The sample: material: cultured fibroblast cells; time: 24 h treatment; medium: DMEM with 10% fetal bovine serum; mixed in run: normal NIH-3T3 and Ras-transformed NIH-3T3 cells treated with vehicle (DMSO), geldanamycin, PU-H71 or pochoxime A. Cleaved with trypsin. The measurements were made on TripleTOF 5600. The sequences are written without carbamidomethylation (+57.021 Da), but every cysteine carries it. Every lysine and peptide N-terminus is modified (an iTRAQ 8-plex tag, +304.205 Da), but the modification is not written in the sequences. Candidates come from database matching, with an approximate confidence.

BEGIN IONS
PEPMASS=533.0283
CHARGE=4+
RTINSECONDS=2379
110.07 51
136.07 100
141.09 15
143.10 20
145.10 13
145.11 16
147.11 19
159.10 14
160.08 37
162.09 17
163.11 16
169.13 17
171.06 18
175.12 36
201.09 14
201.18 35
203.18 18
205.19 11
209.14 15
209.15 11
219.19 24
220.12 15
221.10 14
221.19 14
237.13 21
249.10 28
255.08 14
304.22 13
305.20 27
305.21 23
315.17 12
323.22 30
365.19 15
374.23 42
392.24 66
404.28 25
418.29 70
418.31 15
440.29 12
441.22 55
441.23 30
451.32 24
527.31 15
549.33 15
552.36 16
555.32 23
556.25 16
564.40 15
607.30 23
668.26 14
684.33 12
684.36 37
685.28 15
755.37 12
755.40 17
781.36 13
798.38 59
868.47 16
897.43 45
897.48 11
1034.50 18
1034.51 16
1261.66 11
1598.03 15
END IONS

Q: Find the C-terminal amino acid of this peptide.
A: R (arginine).

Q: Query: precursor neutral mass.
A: 2128.084 Da = 4 × (m/z − 1.00728).

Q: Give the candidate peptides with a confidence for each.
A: SYEALVQHVIEDHER
Assignment confidence: 0.99
Not ruled out: none found

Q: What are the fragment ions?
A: y1 175.12 | y3 441.22 | y4 556.25 | y5 685.28 | y6 798.38 | y7 897.43 | y8 1034.50 | b1 392.24 | b2 555.32 | b3 684.36 | b4 755.40 | b5 868.47 | y5-NH3 668.26 | y6-NH3 781.36 | a2 527.31 | int(VQH) 365.19 | H immonium 110.07 | Y immonium 136.07

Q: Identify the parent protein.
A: Activity-dependent neuroprotector homeobox protein (Adnp, Q9Z103), residues 232 to 246.